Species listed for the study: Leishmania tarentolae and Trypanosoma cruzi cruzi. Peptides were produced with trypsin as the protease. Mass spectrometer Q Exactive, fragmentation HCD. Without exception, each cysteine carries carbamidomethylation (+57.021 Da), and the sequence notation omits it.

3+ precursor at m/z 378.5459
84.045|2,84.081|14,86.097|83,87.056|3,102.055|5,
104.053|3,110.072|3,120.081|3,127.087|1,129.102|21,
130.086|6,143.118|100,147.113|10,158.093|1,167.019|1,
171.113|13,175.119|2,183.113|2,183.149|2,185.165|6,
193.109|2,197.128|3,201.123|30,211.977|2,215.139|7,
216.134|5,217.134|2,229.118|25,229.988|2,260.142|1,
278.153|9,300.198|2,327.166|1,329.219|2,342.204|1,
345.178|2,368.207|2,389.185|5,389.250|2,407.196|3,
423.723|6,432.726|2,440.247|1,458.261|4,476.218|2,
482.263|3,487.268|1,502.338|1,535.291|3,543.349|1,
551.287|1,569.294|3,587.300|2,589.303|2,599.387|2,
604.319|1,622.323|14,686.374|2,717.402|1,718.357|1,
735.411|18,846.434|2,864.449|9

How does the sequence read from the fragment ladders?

From precursor m/z 378.5459 and charge 3+, the neutral mass comes to 1132.616 Da.

y ions, from the C-terminus, starting at water plus a proton (19.018):
y1 147.113: +128.095 = K
y2 278.153: +131.040 = M
y3 407.196: +129.043 = E
y4 535.291: +128.095 = K
y5 622.323: +87.032 = S
y6 735.411: +113.088 = L/I
y7 864.449: +129.038 = E
MH+ exceeds the last y ion by 269.17, corresponding to a gap consistent with L/I + R

That gives [269.17 Da]ELSKEMK; these steps do not settle the rest. L = Leu or Ile.

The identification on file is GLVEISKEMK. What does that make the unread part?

269.17: GLV, 269.174 by calculation
The whole peptide comes to 1132.616 Da, against 1132.616 measured.

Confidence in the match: almost certain
Fragment assignments: 84.045 Imm-E-H2O; 84.081 Imm-K-NH3; 86.097 Imm-L/I; 102.055 Imm-E; 104.053 Imm-M; 129.102 y1-H2O; 130.086 y1-NH3; 143.118 a2; 147.113 y1; 171.113 b2; 183.113 int. IS-H2O; 201.123 int. IS; 216.134 int. SK; 229.118 int. VE; 260.142 y2-H2O; 278.153 y2; 327.166 int. SKE-H2O; 329.219 int. ISK; 342.204 int. LVE; 345.178 int. SKE; 368.207 y6 2+; 389.185 y3-H2O; 407.196 y3; 423.723 y7-H2O 2+; 432.726 y7 2+; 458.261 int. EISK; 476.218 int. SKEM; 482.263 y8 2+; 535.291 y4; 622.323 y5; 717.402 y6-H2O; 735.411 y6; 846.434 y7-H2O; 864.449 y7